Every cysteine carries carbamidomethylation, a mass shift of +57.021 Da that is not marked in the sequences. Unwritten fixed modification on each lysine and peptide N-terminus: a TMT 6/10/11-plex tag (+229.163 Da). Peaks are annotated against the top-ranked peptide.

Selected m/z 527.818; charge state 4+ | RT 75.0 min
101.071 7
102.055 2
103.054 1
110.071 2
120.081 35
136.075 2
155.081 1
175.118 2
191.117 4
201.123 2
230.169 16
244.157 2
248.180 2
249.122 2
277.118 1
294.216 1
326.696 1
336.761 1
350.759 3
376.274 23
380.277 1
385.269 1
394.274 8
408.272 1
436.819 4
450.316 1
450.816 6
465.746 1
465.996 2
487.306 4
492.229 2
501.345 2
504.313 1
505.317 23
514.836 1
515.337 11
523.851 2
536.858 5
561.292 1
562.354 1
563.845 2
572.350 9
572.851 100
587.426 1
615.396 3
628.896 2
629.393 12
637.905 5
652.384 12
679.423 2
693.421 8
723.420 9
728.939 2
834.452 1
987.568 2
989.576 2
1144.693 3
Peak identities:
* 101.071 = imm(Q)
* 102.055 = imm(E)
* 120.081 = imm(F)
* 201.123 = int. IS
* 230.169 = cleaved tag
* 244.157 = y2-H2O++
* 249.122 = int. FE-CO
* 277.118 = int. FE
* 294.216 = b1++
* 326.696 = y3++
* 350.759 = b2++
* 376.274 = y1
* 385.269 = b3-H2O++
* 394.274 = b3++
* 450.816 = b4++
* 487.306 = y2-H2O
* 505.317 = y2
* 515.337 = b5++
* 563.845 = b6-H2O++
* 572.851 = b6++
* 587.426 = b1
* 629.393 = b7++
* 652.384 = y3
* 693.421 = b8++
* 723.420 = y4
* 728.939 = b9++
* 834.452 = y5-NH3
* 1144.693 = b6
Best match: KISLEDIQAFEK
Confidence: 0.99
Molecular formula: C88[13C]12H165N18[15N]3O27 | Monoisotopic mass: 2107.2497 Da | Share of listed intensity explained: 82% | Backbone bonds with an ion: 11 of 11 | Taxon: Mus musculus | Measured neutral mass: 2107.243 Da

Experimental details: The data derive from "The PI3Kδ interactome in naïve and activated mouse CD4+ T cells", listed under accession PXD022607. Derived from Mus musculus. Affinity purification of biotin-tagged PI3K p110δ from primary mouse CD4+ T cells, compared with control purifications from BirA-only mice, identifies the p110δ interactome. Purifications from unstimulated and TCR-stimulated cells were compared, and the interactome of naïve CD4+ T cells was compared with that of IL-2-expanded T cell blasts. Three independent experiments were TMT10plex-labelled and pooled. Experimental condition: material: CD4+ T cell blasts; extract: streptavidin affinity purification; mixed: p110δ-AviTag vs control pull-down, unstimulated vs TCR-stimulated. The protease used was trypsin. Mass spectrometer Q Exactive Plus, fragmentation HCD.